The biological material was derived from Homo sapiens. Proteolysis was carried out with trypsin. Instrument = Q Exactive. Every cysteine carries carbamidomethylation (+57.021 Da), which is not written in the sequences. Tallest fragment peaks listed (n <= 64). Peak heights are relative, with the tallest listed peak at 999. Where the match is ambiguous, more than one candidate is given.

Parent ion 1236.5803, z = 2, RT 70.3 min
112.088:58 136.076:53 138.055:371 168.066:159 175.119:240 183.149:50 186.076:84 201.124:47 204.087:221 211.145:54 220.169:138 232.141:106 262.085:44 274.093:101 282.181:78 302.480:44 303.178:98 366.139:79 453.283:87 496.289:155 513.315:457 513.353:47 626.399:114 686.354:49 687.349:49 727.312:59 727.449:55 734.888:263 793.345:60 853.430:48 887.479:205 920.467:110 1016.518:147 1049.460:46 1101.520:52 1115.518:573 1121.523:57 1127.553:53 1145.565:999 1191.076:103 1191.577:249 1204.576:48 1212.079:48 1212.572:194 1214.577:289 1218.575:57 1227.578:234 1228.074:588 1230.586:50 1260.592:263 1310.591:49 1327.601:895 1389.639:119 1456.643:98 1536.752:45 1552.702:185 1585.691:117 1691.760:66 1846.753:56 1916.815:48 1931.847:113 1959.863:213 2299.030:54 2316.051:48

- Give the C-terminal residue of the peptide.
  Arginine [R].

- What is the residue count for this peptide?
  20 residues.

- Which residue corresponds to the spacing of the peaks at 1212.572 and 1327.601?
  Gap: 115.029 | Match: aspartate (D) | Residue mass: 115.027

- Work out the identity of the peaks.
    175.119 y1
  232.141 y2
  303.178 y3
  513.315 y5
  626.399 y6
  727.449 y7
  887.479 y8
  1016.518 y9
  1145.565 y10
  1260.592 y11
  1389.639 y12
  1552.702 y13
  1115.518 y18 2+
  920.467 b7
  1212.572 b9
  1327.601 b10
  1456.643 b11
  1585.691 b12
  793.345 b12 2+
  1846.753 b14
  1959.863 b15
  496.289 y5-NH3
  1127.553 y10-H2O
  1691.760 y14-NH3
  1931.847 a15
  1227.578 parent-H2O 2+
  1228.074 parent-NH3 2+
  183.149 int LP-CO
  211.145 int LP
  262.085 int TC
  282.181 int PIA
  112.088 R-NH3 immonium
  136.076 Y immonium

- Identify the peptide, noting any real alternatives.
  LETCFLRYEDEECTLPIAGR (99%)

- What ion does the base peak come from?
  The peak at m/z 1145.565 is y10: the last 10 residues (EECTLPIAGR), charge 1+.